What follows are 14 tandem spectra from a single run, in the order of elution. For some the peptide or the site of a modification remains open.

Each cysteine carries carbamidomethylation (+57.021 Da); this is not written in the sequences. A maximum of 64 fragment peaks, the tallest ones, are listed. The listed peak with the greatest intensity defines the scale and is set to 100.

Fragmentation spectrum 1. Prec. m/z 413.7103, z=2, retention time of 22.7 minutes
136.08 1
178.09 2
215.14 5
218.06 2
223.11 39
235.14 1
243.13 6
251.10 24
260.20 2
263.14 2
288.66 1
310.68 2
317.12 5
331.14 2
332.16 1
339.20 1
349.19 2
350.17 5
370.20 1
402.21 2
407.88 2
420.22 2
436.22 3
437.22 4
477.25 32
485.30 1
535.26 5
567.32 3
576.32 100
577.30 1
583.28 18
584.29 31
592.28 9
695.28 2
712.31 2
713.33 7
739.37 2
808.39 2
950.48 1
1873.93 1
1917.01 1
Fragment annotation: 260.20 [y2 +IK], 477.25 [y4 +GC], 576.32 [y5 +V], 288.66 [y5++], 370.20 [y6++ +Y], 251.10 [b2 +SY], 350.17 [b3 +V], 332.16 [b3-H2O], 223.11 [a2], 218.06 [internal GC], 317.12 [internal VGC], 331.14 [internal GCI], 136.08 [Y immonium]
Best candidate: SYVGCIK
Assignment confidence: 95%
Order taken from the database: G4-C5, I6-K7

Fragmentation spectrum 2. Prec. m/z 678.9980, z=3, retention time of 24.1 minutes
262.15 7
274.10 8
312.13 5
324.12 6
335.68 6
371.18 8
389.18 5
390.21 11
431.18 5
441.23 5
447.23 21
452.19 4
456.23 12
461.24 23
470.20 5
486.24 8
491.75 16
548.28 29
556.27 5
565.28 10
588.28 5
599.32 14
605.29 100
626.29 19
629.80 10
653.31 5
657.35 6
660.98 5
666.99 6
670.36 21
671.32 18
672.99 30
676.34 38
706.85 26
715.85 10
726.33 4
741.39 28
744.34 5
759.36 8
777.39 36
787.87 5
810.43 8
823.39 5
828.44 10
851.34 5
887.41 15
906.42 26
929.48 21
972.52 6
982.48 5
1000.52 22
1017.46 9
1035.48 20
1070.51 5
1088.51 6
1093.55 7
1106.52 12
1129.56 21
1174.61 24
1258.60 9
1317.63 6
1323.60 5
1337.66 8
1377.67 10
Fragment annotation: 262.15 [y2 +SR], 390.21 [y3 +Q], 461.24 [y4 +A], 548.28 [y5 +S], 605.29 [y6 +G], 676.34 [y7 +A], 777.39 [y8 +T], 906.42 [y9 +E], 1035.48 [y10 +E], 1106.52 [y11 +A], 486.24 [b5], 599.32 [b6 +L], 670.36 [b7 +A], 335.68 [b7++], 741.39 [b8 +A], 828.44 [b9 +S], 929.48 [b10 +T], 1000.52 [b11 +A], 1129.56 [b12 +E], 565.28 [b12++], 1258.60 [b13 +E], 629.80 [b13++], 715.85 [b15++ +TA], 744.34 [b16++ +G], 787.87 [b17++ +S], 823.39 [b18++ +A], 887.41 [b19++ +Q], 588.28 [y6-NH3], 759.36 [y8-H2O], 1017.46 [y10-H2O], 1088.51 [y11-H2O], 810.43 [b9-H2O], 456.23 [b10-H2O++], 491.75 [b11-H2O++], 556.27 [b12-H2O++], 671.32 [b14-H2O++], 706.85 [b15-H2O++], 972.52 [a11], 672.99 [p-H2O+++], 431.18 [internal TAEE]
Best candidate: RAGNSLAASTAEETAGSAQSR
Assignment confidence: 99%
Order taken from the database: R1-S5, S20-R21

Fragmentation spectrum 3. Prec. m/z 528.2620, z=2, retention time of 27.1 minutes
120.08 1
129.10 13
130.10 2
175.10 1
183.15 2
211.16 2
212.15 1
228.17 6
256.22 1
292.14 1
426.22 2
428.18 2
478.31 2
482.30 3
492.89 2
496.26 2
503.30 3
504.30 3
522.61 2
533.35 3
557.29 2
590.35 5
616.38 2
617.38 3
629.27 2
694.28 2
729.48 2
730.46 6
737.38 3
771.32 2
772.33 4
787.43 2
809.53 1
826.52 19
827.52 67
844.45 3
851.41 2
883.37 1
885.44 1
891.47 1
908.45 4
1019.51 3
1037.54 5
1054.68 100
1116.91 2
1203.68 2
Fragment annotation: 590.35 [y6], 737.38 [y7 +M[Oxidation]], 426.22 [y8++ +N], 908.45 [y9 +G], 129.10 [y1-H2O], 787.43 [y8-CH4SO], 844.45 [y9-CH4SO], 496.26 [p-CH4SO++], 120.08 [F immonium]
Best candidate: FGNM[Oxidation]GSLSVK
Assignment confidence: 90%
Order taken from the database: G5-K10

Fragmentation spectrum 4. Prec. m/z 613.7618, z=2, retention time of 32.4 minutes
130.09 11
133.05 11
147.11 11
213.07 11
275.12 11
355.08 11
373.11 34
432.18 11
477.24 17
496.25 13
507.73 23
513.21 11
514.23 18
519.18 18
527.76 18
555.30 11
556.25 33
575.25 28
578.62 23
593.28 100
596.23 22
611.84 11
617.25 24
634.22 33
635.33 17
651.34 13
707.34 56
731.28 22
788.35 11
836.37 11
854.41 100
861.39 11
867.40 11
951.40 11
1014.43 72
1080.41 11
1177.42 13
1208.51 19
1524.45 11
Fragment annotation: 593.28 [y5], 707.34 [y6 +N], 854.41 [y7 +F], 1014.43 [y8 +C], 507.73 [y8++], 556.25 [y9++ +P], 634.22 [b5], 731.28 [b6 +P], 1080.41 [b9 +GYE], 130.09 [y1-NH3]
Best candidate: DPCFNPGYEK
Assignment confidence: 99%
Order taken from the database: G7-E9

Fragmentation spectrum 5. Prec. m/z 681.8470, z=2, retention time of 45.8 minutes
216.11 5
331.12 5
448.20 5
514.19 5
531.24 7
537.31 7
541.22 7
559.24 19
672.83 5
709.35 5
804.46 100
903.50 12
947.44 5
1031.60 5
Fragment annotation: 537.31 [y5], 804.46 [y8 +PAV], 1031.60 [y10 +QV], 559.24 [b5], 541.22 [b5-H2O], 531.24 [a5]
Best candidate: DESQVPAVVGFSK
Assignment confidence: 90%
Order taken from the database: D1-S3, Q4-V5, P6-V8, V9-K13

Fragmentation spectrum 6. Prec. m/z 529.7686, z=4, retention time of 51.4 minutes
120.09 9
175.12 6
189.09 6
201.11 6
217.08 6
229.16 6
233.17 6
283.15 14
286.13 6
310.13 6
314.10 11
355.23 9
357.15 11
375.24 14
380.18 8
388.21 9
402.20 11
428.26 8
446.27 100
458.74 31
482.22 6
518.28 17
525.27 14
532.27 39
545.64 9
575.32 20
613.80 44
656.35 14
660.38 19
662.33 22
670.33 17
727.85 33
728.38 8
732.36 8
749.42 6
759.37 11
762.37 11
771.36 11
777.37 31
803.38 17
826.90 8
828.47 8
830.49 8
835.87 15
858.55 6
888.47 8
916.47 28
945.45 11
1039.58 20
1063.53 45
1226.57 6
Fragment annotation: 175.12 [y1 +R], 375.24 [y3 +SI], 446.27 [y4 +A], 575.32 [y5 +E], 777.37 [y7 +DS], 217.08 [b2 +DT], 310.13 [b5++ +QHH], 803.38 [b7 +LA], 402.20 [b7++], 916.47 [b8 +I], 458.74 [b8++], 1063.53 [b9 +F], 532.27 [b9++], 1226.57 [b10 +Y], 613.80 [b10++], 670.33 [b11++ +L], 727.85 [b12++ +D], 771.36 [b13++ +S], 428.26 [y4-H2O], 759.37 [y7-H2O], 380.18 [y7-H2O++], 762.37 [b13-H2O++], 826.90 [b14-H2O++], 189.09 [a2], 888.47 [a8], 525.27 [p-H2O++++], 388.21 [internal HHL]
Best candidate: DTQHHLAIFYLDSEASIR
Assignment confidence: 99%
Order taken from the database: D1-T2, Q3-H5, L6-A7, S16-I17

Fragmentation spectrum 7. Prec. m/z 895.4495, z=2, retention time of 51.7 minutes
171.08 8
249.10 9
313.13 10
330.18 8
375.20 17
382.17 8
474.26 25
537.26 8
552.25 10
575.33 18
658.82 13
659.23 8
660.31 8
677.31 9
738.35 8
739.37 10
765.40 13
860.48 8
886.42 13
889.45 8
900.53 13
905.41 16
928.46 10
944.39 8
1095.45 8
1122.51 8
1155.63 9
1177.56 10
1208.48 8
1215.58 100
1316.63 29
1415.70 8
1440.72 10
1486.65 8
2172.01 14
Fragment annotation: 677.31 [y5], 905.41 [y7 +EV], 1215.58 [y10 +PNV], 1316.63 [y11 +T], 658.82 [y11++], 1415.70 [y12 +V], 375.20 [b3 +FLN]
Best candidate: FLNVTPNVEVNVECR
Assignment confidence: 90%
Order taken from the database: F1-N3, P6-V8, E9-V10, N11-R15

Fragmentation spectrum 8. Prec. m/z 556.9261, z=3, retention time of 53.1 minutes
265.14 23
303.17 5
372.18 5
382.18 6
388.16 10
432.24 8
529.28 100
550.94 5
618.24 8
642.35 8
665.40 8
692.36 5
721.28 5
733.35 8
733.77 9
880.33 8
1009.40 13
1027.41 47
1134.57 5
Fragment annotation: 303.17 [y2 +QR], 529.28 [y4 +PE], 265.14 [y4++], 642.35 [y5 +L], 1134.57 [y9], 880.33 [b8], 1027.41 [b9 +F], 618.24 [b6-H2O], 1009.40 [b9-H2O]
Best candidate: DSGQFTDEFLPEQR
Assignment confidence: 90%
Order taken from the database: D1-F5, T6-E8, P11-E12, Q13-R14

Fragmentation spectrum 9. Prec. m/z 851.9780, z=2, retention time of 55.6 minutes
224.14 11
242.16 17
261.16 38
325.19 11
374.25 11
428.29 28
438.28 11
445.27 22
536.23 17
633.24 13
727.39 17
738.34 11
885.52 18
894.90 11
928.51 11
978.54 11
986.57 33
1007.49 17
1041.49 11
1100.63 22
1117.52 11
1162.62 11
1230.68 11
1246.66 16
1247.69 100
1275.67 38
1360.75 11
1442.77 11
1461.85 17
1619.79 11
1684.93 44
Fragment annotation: 261.16 [y3 +GGK], 885.52 [y9], 986.57 [y10 +T], 1247.69 [y12 +FN], 1360.75 [y13 +I], 224.14 [b2-H2O], 325.19 [b3-H2O], 438.28 [b4-H2O], 928.51 [b8-H2O]
Best candidate: QLTIFNTQAQIAIGGK
Assignment confidence: 90%
Order taken from the database: Q1-T3, F5-N6, Q8-I13, G14-K16

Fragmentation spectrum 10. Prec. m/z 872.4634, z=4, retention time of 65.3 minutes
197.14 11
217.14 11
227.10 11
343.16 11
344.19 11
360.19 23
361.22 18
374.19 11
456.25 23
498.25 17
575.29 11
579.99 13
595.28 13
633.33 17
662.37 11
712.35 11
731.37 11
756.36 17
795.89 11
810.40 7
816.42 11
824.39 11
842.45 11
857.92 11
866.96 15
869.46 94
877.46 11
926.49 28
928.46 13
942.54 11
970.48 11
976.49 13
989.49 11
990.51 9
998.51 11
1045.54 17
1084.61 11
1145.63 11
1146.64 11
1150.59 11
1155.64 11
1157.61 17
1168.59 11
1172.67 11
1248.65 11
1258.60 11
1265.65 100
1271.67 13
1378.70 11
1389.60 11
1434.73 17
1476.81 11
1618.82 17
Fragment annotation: 712.35 [y7], 926.49 [y9 +TI], 1168.59 [y11 +EI], 1265.65 [y12 +P], 633.33 [y12++], 869.46 [y16++], 579.99 [y16+++], 344.19 [b3 +MLV], 816.42 [b7], 1157.61 [b10 +EVL], 1271.67 [b11 +N], 1434.73 [b12 +Y], 1150.59 [y11-H2O], 1248.65 [y12-NH3], 928.46 [b8-NH3], 1618.82 [b14-H2O], 810.40 [b14-NH3++], 866.96 [b15-NH3++], 217.14 [a2], 343.16 [internal VQD], 360.19 [internal PVY]
Best candidate: MLVQDKTEVLNYTTIPVYLPEITIGAHQGSR
Assignment confidence: 90%
Order taken from the database: M1-V3, Q4-T7, E8-L10, T13-I15, P16-L19, E21-I22, T23-I24, G25-R31

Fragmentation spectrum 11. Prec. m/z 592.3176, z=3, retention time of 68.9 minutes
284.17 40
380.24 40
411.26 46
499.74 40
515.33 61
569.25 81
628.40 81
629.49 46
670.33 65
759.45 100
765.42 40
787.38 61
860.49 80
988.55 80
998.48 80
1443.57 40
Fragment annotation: 515.33 [y4], 759.45 [y6 +MI], 380.24 [y6++], 860.49 [y7 +T], 988.55 [y8 +Q], 787.38 [b7], 569.25 [b5-H2O], 998.48 [b9-H2O]
Best candidate: QEESITVQTMINILR
Assignment confidence: 90%
Order taken from the database: Q1-V7, M10-I11, N12-R15

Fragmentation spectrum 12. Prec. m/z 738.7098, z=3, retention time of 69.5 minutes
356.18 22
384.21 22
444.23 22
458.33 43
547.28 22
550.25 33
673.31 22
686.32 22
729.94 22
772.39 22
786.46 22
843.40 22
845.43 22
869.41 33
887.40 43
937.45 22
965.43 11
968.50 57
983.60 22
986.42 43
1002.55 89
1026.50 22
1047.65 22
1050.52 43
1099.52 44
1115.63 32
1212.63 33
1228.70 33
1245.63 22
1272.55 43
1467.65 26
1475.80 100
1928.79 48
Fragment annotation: 1228.70 [y11], 384.21 [b3 +FHV], 986.42 [b8], 1099.52 [b9 +L], 550.25 [b9++]
Best candidate: FHVDWDSVLIDTDNVIVAR
Assignment confidence: 60%

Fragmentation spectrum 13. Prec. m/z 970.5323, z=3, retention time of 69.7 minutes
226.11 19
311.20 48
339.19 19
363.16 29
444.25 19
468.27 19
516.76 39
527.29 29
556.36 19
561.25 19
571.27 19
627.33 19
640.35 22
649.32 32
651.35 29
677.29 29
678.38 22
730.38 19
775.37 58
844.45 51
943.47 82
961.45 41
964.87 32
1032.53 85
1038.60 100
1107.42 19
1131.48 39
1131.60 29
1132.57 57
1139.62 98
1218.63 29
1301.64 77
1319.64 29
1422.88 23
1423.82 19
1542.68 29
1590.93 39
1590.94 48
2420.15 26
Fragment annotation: 1038.60 [y9], 1590.94 [y15], 775.37 [b7], 1032.53 [b10 +SVA], 516.76 [b10++], 1131.60 [b11 +V], 1218.63 [b12 +S], 1319.64 [b13 +T], 943.47 [b9-H2O], 1301.64 [b13-H2O], 964.87 [p-NH3+++]
Best candidate: [Gln->pyro-Glu]-QNHVVDVSVAVSTPAGLITPIVFNAHIK
Assignment confidence: 60%

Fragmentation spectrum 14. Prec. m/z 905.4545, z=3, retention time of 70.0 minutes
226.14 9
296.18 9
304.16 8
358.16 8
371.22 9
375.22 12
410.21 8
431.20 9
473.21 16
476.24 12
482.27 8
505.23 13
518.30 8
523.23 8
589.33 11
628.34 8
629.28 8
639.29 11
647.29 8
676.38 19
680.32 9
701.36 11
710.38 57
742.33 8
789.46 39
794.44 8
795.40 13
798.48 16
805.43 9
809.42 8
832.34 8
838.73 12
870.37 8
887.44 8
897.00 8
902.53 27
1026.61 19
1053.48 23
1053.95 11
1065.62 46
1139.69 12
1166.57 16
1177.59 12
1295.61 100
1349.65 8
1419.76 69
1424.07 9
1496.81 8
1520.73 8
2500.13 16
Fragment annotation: 304.16 [y2 +ER], 476.24 [y4 +TA], 589.33 [y5 +I], 789.46 [y7 +IS], 902.53 [y8 +I], 1419.76 [y13], 710.38 [y13++], 1053.48 [b9], 1166.57 [b10 +L], 1295.61 [b11 +E], 1520.73 [b14 +PGA], 1177.59 [y10-NH3], 701.36 [y13-H2O++], 410.21 [b7-H2O++], 358.16 [internal DLE]
Best candidate: DRTSYTLTDLEPGAEYIISITAER
Assignment confidence: 90%
Order taken from the database: D1-D9, P12-A14, E15-Y16, I18-S19, T21-A22, E23-R24

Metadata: Origin (species): Mus musculus. Brain capillary fractions isolated from single mouse brains and whole brain lysates; trypsin digestion with phase transfer surfactant; nanoLC on TripleTOF, information-dependent acquisition (IDA) and DIA/SWATH for quantification. Sample conditions: time: adult. Enzyme: trypsin. The data come from TripleTOF 5600.